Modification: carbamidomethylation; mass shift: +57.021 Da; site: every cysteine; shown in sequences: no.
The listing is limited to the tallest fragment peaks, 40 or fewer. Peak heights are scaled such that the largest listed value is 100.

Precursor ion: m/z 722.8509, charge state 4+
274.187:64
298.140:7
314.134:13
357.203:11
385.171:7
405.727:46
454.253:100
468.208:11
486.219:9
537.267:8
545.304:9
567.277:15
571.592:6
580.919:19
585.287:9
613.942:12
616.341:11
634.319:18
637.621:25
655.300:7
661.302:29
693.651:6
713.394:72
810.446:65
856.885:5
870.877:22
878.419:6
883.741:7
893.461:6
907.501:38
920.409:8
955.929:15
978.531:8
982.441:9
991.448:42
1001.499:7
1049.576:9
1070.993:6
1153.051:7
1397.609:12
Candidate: PDTATVSSESEFSGHAHVAAPPPAGVDVR
Conf.: fairly confident, 90%
Chemical formula: C124H190N36O44
Mass error: +0.3 ppm
Bonds covered: 13 of 28
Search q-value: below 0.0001
Measured neutral mass: 2887.374 Da
Marked peaks:
274.187:64 "y2"
298.140:7 "n/a"
314.134:13 "b3"
357.203:11 "y7++"
385.171:7 "b4"
405.727:46 "y8++"
454.253:100 "y9++"
468.208:11 "b5-H2O"
486.219:9 "b5"
537.267:8 "internal PPAGVD"
545.304:9 "y5"
567.277:15 "b6-H2O"
571.592:6 "n/a"
580.919:19 "b17+++"
585.287:9 "b6"
613.942:12 "b18+++"
616.341:11 "y6"
634.319:18 "n/a"
637.621:25 "b19+++"
655.300:7 "n/a"
661.302:29 "b20+++"
693.651:6 "b21+++"
713.394:72 "y7"
810.446:65 "y8"
856.885:5 "n/a"
870.877:22 "b17++"
878.419:6 "n/a"
883.741:7 "n/a"
893.461:6 "n/a"
907.501:38 "y9"
920.409:8 "b18++"
955.929:15 "b19++"
978.531:8 "y10"
982.441:9 "b20-H2O++"
991.448:42 "b20++"
1001.499:7 "n/a"
1049.576:9 "y11"
1070.993:6 "n/a"
1153.051:7 "n/a"
1397.609:12 "n/a"

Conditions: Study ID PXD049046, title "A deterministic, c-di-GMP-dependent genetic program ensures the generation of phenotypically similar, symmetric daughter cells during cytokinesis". Taxon: Myxococcus xanthus. Recorded for this sample: material: cells; treatment: biotin 100 µM and cephalexin 35 µg/ml; time: 4 h; medium: 1% CTT liquid medium; extract: streptavidin enrichment of biotinylated proteins, on-bead tryptic digest. The proteins were cleaved with trypsin. Which instrument and fragmentation? Orbitrap Exploris 480 and HCD.